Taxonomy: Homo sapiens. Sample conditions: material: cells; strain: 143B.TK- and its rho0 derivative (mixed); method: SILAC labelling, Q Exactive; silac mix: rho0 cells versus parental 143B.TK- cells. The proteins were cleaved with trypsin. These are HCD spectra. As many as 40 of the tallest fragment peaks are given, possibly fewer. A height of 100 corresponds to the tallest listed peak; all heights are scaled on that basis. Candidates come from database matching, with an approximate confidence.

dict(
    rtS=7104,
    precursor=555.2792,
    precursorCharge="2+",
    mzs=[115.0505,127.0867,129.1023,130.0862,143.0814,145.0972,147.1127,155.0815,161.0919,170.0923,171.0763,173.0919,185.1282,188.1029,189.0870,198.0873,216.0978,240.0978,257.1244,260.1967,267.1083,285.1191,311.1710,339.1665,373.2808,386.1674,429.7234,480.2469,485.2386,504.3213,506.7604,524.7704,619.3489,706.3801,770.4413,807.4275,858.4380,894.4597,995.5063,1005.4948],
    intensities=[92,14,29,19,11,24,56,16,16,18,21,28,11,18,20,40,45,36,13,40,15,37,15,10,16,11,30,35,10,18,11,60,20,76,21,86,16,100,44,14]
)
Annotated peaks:
mz,ion
147.1127,y1
260.1967,y2
373.2808,y3
504.3213,y4
619.3489,y5
706.3801,y6
807.4275,y7
894.4597,y8
995.5063,y9
115.0505,b1
216.0978,b2
129.1023,y1-H2O
130.0862,y1-NH3
198.0873,b2-H2O
285.1191,b3-H2O
386.1674,b4-H2O
188.1029,a2
161.0919,internal-TS-CO
171.0763,internal-TS-H2O
189.0870,internal-TS
Possible sequences:
* (carb)-ATSTSDMLLK (near certain, 99%)
Modified residues: carbamylation on the N-terminus
Chemical formula: C45H80N12O18S
Calculated mass: 1108.5434 Da
Precursor mass error: +0.4 ppm
Intensity explained: 66%
Organism: Homo sapiens